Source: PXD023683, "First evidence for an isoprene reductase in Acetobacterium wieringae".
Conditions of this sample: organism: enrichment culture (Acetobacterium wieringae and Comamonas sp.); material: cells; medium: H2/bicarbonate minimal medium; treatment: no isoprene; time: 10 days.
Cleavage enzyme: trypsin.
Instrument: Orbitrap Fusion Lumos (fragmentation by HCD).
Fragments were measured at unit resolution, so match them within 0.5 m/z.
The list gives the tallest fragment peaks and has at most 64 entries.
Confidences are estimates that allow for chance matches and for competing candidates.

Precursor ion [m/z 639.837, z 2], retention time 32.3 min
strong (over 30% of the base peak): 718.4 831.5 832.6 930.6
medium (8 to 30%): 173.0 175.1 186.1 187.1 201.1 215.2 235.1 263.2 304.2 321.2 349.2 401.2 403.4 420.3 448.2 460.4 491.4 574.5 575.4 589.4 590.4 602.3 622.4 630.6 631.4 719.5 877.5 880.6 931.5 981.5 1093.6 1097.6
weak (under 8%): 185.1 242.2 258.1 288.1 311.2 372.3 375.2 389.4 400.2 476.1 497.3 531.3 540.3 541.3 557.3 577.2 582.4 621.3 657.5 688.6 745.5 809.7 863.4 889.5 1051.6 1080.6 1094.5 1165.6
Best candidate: GGAYVIEEATIR
Estimated confidence: high, 99%
PTMs: none | Molecular formula: C56H91N15O19 | Calculated monoisotopic mass: 1277.6616 Da | Intensity explained: 55% | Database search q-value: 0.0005
Identified fragments: [(175.1, "y1"), (186.1, "b3"), (288.1, "y2"), (321.2, "a4"), (349.2, "b4"), (372.3, "y3-NH3"), (389.4, "y3"), (420.3, "a5"), (448.2, "b5"), (460.4, "y4"), (589.4, "y5"), (602.3, "y11-H2O++"), (718.4, "y6"), (719.5, "y6 13C"), (831.5, "y7"), (832.6, "y7 13C"), (930.6, "y8"), (931.5, "y8 13C"), (1093.6, "y9"), (1094.5, "y9 13C")]